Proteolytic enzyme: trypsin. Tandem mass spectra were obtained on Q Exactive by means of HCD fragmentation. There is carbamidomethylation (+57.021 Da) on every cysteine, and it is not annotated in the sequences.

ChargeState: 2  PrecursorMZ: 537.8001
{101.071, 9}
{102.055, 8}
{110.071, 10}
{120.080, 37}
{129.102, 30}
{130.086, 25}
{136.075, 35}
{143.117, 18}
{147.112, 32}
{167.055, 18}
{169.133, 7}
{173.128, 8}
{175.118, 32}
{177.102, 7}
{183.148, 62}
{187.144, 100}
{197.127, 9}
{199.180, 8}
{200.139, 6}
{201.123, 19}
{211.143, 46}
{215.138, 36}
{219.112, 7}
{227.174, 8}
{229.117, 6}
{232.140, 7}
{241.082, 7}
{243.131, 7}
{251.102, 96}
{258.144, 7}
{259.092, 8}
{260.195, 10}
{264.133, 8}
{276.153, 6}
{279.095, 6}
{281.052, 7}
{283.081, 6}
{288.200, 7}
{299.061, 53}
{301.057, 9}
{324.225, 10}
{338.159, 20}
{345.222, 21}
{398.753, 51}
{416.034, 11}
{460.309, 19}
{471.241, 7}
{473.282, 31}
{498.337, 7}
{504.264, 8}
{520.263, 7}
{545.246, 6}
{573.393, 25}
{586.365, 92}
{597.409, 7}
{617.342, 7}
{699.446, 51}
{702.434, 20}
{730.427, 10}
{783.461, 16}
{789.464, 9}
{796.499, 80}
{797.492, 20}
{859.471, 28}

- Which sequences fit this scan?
  DYPLIQIGR
Estimated probability: 0.99
Other possibilities: none in contention

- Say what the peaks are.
  101.071 = immonium Q; 136.075 = immonium Y; 175.118 = y1+; 232.140 = y2+; 251.102 = a2+; 279.095 = b2+; 324.225 = internal PLI; 345.222 = y3+; 398.753 = y7++; 473.282 = y4+; 586.365 = y5+; 699.446 = y6+; 796.499 = y7+

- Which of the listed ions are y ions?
  y1, y2, y3, y4, y5, y6 and y7.

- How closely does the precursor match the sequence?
  m/z calculated: 537.8007. Resulting error: -1.2 ppm.

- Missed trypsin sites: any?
  None.